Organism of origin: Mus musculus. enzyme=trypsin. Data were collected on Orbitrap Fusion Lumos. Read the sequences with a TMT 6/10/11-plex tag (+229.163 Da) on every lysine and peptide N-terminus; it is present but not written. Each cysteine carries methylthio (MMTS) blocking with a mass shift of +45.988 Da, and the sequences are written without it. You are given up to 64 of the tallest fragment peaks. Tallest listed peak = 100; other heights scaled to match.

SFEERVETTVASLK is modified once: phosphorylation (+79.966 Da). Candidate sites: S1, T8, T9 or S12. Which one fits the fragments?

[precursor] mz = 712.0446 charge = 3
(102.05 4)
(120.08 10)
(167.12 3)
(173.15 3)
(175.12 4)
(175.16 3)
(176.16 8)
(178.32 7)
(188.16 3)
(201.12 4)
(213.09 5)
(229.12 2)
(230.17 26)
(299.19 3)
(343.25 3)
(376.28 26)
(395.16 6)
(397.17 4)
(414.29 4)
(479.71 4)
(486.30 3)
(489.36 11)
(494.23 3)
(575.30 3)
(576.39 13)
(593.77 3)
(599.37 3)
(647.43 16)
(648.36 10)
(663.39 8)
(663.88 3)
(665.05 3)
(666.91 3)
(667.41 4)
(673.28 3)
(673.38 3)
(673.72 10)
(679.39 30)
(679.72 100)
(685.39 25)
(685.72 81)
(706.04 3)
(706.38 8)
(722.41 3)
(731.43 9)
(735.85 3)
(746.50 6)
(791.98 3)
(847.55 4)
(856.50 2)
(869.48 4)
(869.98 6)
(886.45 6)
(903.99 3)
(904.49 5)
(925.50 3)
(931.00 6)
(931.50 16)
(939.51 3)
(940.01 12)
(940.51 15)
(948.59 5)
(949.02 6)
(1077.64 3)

Agreement with b5^2 at 479.71, y11^2 at 731.43 and y7 at 948.59 is found for S1 but not for T8. The modification must be on S1, not on T9, to fit b5^2 at 479.71, y11^2 at 731.43 and y7 at 948.59. Fits S1, not S12: y3 at 576.39, y4 at 647.43 and y11^2 at 731.43. The modification resides on S1; written in full, S[Phospho]FEERVETTVASLK.

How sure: 0.99
Fragment assignments:
102.05  imm(E)
120.08  imm(F)
230.17  whole tag
376.28  y1
397.17  b1
479.71  b5^2
489.36  y2
575.30  b3-98
576.39  y3
593.77  b7^2
647.43  y4
666.91  y10^2
667.41  y10^2 13C
673.28  b3
679.39  prec-98^3
706.04  prec-18^3
706.38  prec-17^3
731.43  y11^2
746.50  y5
847.55  y6
869.48  y13^2
869.98  y13^2 13C
948.59  y7
1077.64  y8